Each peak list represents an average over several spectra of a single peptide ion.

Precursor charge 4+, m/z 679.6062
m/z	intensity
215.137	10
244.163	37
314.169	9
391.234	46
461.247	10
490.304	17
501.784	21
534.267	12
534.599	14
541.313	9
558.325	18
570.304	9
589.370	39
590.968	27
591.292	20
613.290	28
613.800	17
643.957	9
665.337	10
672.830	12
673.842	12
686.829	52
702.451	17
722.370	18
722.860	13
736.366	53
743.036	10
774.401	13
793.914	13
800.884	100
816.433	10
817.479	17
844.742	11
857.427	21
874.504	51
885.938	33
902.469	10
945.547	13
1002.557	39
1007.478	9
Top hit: VKVYPEGHGEEFVEIGAGDLVVFPK, probability 99%
Theoretical neutral mass: 2714.3956 Da
Order not fixed by the main ion series: V1-Y4, P5-E11, P24-K25
Peak assignments: y2+ (244.163), y3+ (391.234), y5+ (589.370), y6+ (702.451), y7+ (817.479), y8+ (874.504), y9+ (945.547), y10+ (1002.557), y10++ (501.784), y11++ (558.325), b4+ (490.304), b11++ (613.290), b12++ (686.829), b13++ (736.366), b14++ (800.884), b14+++ (534.267), b15++ (857.427), b16++ (885.938), b16+++ (590.968), b19++ (1007.478), b14+++ isotope (534.599), b16+++ isotope (591.292), b11++ isotope (613.800)

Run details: The biological material was derived from Zea mays. Frag. method: CID.